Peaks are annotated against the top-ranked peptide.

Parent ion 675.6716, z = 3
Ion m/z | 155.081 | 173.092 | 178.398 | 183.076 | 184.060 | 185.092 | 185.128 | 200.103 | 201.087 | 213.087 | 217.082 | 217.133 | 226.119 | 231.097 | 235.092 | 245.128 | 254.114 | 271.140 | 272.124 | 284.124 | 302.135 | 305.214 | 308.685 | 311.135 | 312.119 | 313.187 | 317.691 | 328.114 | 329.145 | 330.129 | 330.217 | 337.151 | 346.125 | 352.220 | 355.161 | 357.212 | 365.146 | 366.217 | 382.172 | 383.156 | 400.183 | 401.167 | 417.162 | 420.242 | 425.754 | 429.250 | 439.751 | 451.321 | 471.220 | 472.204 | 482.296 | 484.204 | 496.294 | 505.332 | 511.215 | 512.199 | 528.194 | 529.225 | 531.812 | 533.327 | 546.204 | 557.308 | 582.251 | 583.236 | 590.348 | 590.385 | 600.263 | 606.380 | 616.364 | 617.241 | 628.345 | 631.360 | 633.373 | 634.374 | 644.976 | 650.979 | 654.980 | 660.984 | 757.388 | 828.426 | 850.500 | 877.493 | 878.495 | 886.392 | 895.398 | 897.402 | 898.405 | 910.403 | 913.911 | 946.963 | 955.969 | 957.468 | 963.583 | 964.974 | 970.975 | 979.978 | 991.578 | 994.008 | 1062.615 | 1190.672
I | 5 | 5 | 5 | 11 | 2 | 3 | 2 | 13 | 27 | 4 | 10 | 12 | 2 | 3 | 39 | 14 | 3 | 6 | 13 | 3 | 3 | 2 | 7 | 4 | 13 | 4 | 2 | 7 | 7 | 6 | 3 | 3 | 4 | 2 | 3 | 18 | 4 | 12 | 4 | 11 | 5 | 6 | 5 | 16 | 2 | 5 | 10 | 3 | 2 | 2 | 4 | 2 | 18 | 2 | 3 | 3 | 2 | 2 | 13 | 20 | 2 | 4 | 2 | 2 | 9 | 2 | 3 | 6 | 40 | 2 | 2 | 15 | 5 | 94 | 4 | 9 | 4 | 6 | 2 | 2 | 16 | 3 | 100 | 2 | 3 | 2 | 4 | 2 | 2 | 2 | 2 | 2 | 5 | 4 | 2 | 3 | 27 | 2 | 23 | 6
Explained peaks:
878.495  b5
634.374  b3
616.364  b3-18
235.092  y2
201.087  internal-AE
991.578  b6
1062.615  b7
533.327  b2
850.500  a5
420.242  b1
245.128  internal-PF
272.124  internal-AEA
312.119  internal-EAE-18
200.103  internal-AQ
217.133  internal-PF-28
183.076  internal-AE-18
217.082  y2-18
329.145  internal-QAE
401.167  internal-AEAE
330.129  internal-EAE
271.140  internal-AQA
1190.672  b8
606.380  a3
417.162  y4-18
173.092  internal-AE-28
963.583  a6
400.183  internal-AQAE
429.250  internal-PFIA
313.187  internal-IAQ
213.087  internal-ET-18
557.308  internal-PFIAQ
311.135  internal-QAE-18
346.125  y3-18
302.135  internal-AET
284.124  internal-AET-18
254.114  internal-AEA-18
231.097  internal-ET
305.214  tag ion
546.204  y5-18
505.332  a2
185.128  internal-IA
617.241  y6-18
628.345  internal-PFIAQA
Best hit: [TMTpro]-DLTPFIAQAEAEAETD
Confidence: 0.99
Modifications: a TMTpro tag on the N-terminus | Backbone bonds with an ion: 8 of 15 | Protein: Glycine--tRNA ligase 1, mitochondrial (GRS1, P38088) | Protein positions: 675-690

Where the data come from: Sample organism: Saccharomyces cerevisiae. Recorded for this sample: strain: W303; material: cells; genotype: wild type; medium: YEPD (yeast extract, peptone, glucose); method: TMT isobaric labelling. For digestion, trypsin was used. Acquired with HCD fragmentation.